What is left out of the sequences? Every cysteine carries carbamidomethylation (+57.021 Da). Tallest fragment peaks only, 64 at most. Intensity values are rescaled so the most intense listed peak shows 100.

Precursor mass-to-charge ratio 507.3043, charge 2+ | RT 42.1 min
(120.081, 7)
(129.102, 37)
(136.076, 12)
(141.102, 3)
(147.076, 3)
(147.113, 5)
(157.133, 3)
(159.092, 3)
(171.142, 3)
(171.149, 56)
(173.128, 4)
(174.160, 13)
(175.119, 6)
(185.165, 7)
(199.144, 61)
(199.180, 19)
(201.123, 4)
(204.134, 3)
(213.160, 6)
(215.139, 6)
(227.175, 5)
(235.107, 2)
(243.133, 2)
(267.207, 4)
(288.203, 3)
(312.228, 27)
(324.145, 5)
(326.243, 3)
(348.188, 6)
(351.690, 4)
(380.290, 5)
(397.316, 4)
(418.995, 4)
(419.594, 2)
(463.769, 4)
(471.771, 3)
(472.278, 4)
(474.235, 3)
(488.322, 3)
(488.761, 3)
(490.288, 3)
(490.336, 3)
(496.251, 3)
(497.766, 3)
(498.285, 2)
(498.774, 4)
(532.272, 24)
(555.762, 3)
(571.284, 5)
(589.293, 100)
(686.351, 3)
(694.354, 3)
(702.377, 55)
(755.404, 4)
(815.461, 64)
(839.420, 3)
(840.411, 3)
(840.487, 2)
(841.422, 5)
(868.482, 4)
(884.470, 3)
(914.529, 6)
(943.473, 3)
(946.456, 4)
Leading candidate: VVLIGPSGSGK
Reliability: 0.95
Next best: n/a
Modified residues: none; Molecular formula: C45H80N12O14; Share of listed intensity explained: 74%; Measured neutral mass: 1012.594 Da
Explained peaks: 589.293: y7 | 815.461: y9 | 199.144: b2 | 171.149: a2 | 702.377: y8 | 129.102: y1-H2O | 312.228: b3 | 532.272: y6 | 199.180: internal-LI-CO | 185.165: internal-VL-CO | 348.188: y4 | 914.529: y10 | 213.160: internal-VL | 227.175: internal-LI | 147.113: y1 | 571.284: y7-H2O | 351.690: y8^2+ | 326.243: internal-VLI | 204.134: y2

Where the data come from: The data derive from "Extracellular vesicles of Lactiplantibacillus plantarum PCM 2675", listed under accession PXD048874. Recorded for this sample: organism: Lactiplantibacillus plantarum; strain: PCM 2675; material: extracellular vesicles; medium: MRS agar. Peptides were generated by digestion with trypsin. Which instrument? Q Exactive HF.